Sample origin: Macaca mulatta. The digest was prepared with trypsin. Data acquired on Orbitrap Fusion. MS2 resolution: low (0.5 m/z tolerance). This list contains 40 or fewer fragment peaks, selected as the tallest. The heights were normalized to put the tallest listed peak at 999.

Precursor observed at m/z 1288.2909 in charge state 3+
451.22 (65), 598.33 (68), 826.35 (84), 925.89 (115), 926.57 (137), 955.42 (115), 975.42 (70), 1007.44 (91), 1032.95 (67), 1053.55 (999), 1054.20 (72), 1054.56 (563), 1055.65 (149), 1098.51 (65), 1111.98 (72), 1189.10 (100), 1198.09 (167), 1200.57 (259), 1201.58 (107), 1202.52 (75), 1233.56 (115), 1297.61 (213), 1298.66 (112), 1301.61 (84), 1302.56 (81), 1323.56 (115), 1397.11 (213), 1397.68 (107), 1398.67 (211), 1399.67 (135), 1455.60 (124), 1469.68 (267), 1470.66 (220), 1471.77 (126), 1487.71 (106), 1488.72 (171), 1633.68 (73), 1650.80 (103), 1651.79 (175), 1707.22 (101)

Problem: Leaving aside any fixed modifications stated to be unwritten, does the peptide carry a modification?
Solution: Yep: a TMTpro tag on the N-terminus, oxidation on M3 and a TMTpro tag on K31.

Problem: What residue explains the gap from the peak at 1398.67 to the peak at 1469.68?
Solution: For a gap of 71.01, the match is alanine (A), with residue mass 71.04.

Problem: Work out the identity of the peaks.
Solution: y1 +K[TMTpro] at 451.22, y2 +F at 598.33, y6 at 1053.55, y7 +F at 1200.57, y8 +T at 1301.61, y10 +GE at 1487.71, y11 +Y at 1650.80, y11^2 at 826.35, y13^2 +SI at 925.89, y14^2 +V at 975.42, y16^2 +GG at 1032.95, y18^2 +GT at 1111.98, y21^2 +AGD at 1233.56, y24^2 +DIT at 1397.68, b5 at 955.42, b9 at 1297.61, b10 +T at 1398.67, b11 +A at 1469.68, b18^2 at 1007.44, b30^2 at 1707.22, b24-H2O^2 or b24-NH3^2 at 1323.56, y7 isotope at 1201.58, b9 isotope at 1298.66, y8 isotope at 1302.56, b10 isotope at 1399.67

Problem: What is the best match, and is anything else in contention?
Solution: [TMTpro]-DFM[Oxidation]IQGGDITAGDGTGGVSIYGETFPDENFK[TMTpro]
P(correct): 0.99

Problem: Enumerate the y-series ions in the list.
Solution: y1, y2, y6, y7, y8, y10, y11, y13, y14, y16, y18, y21 and y24.

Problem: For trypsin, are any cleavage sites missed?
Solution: No missed sites.